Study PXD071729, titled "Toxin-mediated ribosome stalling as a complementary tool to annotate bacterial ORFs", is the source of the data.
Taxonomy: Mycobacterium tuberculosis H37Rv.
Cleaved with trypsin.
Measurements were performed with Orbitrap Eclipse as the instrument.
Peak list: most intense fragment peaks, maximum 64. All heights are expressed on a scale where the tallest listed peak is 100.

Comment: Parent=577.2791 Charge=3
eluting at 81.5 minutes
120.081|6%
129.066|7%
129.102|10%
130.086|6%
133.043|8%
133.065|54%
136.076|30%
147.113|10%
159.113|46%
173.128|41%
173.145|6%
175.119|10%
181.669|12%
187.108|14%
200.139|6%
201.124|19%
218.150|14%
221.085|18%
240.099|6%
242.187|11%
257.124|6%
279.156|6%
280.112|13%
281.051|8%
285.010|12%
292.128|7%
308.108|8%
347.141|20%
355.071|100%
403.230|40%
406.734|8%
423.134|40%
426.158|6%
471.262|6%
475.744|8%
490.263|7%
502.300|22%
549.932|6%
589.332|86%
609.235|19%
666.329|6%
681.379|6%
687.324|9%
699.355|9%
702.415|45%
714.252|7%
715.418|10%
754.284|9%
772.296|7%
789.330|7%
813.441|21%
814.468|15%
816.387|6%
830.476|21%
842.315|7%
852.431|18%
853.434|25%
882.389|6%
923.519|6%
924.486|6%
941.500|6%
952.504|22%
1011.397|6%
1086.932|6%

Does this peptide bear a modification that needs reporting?
Yes, namely carbamidomethylation on C3.

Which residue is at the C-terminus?
Lysine, written K.

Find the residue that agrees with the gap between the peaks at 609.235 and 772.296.
Measured gap 163.061 versus residue mass 163.063: a match to tyrosine (Y).

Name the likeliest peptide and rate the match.
1. SVC(cam)FDYQQLSVGQAK, 0.99

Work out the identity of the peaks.
589.332  y6
159.113  a2
702.415  y7
423.134  int(C(cam)FD)
403.230  y4
136.076  immonium Y
502.300  y5
813.441  y8-NH3
830.476  y8
347.141  b3
201.124  y2-NH3
609.235  b5
187.108  b2
218.150  y2
280.112  int(C(cam)F-CO)
147.113  y1
129.102  y1-H2O
754.284  b6-H2O
308.108  int(C(cam)F)
133.043  immonium C(cam)
406.734  y8-H2O++
292.128  int(YQ)
772.296  b6
1011.397  b8-NH3
120.081  immonium F
257.124  int(QQ)
200.139  y2-H2O
130.086  y1-NH3
941.500  y9-NH3

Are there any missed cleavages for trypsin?
Zero.

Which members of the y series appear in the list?
y1, y2, y4, y5, y6, y7 and y8.

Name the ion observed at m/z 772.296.
The peak at m/z 772.296 belongs to b6, i.e. the first 6 residues (SVCFDY), charge 1+.

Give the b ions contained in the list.
b2, b3, b5 and b6.